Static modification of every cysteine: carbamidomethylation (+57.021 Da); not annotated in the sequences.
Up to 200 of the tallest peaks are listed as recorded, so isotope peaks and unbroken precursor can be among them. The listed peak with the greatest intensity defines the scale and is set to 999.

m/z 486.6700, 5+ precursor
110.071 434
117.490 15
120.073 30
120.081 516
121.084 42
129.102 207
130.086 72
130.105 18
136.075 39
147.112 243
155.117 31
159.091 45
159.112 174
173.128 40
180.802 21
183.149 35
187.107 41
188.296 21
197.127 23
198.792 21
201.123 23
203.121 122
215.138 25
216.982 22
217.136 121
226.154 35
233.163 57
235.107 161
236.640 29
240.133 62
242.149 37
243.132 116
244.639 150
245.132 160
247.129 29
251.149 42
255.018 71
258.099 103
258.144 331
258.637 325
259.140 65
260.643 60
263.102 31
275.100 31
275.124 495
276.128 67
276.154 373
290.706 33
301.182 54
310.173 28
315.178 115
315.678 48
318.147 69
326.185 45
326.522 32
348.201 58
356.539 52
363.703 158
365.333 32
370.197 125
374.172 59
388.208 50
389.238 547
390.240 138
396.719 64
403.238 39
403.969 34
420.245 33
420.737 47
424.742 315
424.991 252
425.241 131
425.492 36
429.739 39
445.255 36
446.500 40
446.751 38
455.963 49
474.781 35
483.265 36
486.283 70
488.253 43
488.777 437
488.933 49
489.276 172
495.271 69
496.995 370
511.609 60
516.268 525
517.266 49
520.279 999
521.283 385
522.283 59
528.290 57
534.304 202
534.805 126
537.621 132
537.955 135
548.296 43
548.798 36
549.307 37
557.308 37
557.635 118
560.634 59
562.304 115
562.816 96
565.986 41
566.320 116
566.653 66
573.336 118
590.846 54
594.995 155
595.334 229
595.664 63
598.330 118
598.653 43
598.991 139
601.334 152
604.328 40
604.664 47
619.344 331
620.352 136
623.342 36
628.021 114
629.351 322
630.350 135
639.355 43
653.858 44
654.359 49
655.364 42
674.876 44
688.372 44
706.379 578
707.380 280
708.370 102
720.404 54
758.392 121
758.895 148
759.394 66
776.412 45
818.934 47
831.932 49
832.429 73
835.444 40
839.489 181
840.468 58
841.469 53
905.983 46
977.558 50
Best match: HHLQIPIHFPKDFLSVMLEK, probability 0.99
Modified residues: none
Calculated mass: 2428.3089 Da
Precursor error: +1.9 ppm
Share of listed intensity explained: 65%
Bonds covered: 16 of 19
Organism: Homo sapiens
Stretches of unproven order: P10-K11, D12-F13
Peak identities: y1 = 147.112, y2 = 276.154, y3 = 389.238, y4 = 520.279, y4++ = 260.643, y5 = 619.344, y5++ = 310.173, y6 = 706.379, y11++ = 653.858, b2 = 275.124, b3 = 388.208, b4 = 516.268, b4++ = 258.637, b5 = 629.351, b5++ = 315.178, b6++ = 363.703, b7 = 839.489, b7++ = 420.245, b8++ = 488.777, b8+++ = 326.185, b9++ = 562.304, b11++ = 674.876, b13+++ = 537.621, b15++ = 905.983, b15+++ = 604.328, y1-H2O = 129.102, y1-NH3 = 130.086, y2-H2O = 258.144, y5-H2O = 601.334, y6-H2O = 688.372, b3-H2O = 370.197, a2 = 247.129, precursor-NH3^5 = 483.265, int SV-CO = 159.112, int LS-CO = 173.128, int SV = 187.107, int LS = 201.123, int LE-CO = 215.138, int ML-CO = 217.136, int PK = 226.154, int DF-CO = 235.107, int LQ = 242.149, int LE = 243.132, int ML = 245.132, int HL = 251.149, int DF = 263.102, int SVM = 318.147, int PIH = 348.201, int MLE = 374.172, int PIHF = 495.271, imm H = 110.071, imm F = 120.081, imm F M+1 = 121.084, y1-H2O M+1 = 130.105, b4++ M+1 = 259.140, b2 M+1 = 276.128, b5++ M+1 = 315.678, b8+++ M+1 = 326.522, y3 M+1 = 390.240, b8++ M+1 = 489.276, y4 M+1 = 521.283, y4 M+2 = 522.283, b13+++ M+1 = 537.955, b15+++ M+1 = 604.664, y5 M+1 = 620.352, b5 M+1 = 630.350, y11++ M+1 = 654.359, y6 M+1 = 707.380

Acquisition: The sample is from Homo sapiens. Protein cleavage by trypsin. Ion dissociation was performed by HCD.